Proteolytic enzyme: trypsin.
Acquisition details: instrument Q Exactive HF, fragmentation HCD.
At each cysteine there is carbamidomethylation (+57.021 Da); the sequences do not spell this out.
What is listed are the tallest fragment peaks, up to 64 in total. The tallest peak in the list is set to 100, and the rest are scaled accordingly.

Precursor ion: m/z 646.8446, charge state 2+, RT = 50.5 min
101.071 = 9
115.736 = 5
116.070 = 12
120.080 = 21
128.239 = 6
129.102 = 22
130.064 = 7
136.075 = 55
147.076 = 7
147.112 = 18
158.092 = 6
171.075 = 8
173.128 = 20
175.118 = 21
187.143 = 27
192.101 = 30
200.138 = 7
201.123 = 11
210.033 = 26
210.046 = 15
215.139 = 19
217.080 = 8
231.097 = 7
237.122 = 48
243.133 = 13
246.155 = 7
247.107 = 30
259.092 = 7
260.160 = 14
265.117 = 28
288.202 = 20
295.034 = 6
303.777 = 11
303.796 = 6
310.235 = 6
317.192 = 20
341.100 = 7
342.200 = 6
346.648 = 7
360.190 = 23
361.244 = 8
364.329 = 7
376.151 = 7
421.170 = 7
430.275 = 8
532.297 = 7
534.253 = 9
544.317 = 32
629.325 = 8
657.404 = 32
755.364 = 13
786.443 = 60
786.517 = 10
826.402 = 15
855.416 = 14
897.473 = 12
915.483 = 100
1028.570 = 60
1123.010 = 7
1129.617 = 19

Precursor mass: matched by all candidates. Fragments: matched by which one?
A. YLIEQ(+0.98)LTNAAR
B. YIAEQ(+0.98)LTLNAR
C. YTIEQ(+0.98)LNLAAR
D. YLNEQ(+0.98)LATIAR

YTIEQ(+0.98)LNLAAR, labeled C.

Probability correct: 99%
Peak assignments:
136.08	imm(Y)
158.09	y1-NH3
175.12	y1
187.14	int. TI-CO
215.14	int. TI
231.10	int. EQ(+0.98)-CO
237.12	a2
243.13	int. IE
246.16	y2
247.11	b2-H2O
259.09	int. EQ(+0.98)
265.12	b2
317.19	y3
360.19	b3-H2O
430.28	y4
544.32	y5
657.40	y6
786.44	y7
897.47	y8-H2O
915.48	y8
1028.57	y9
1129.62	y10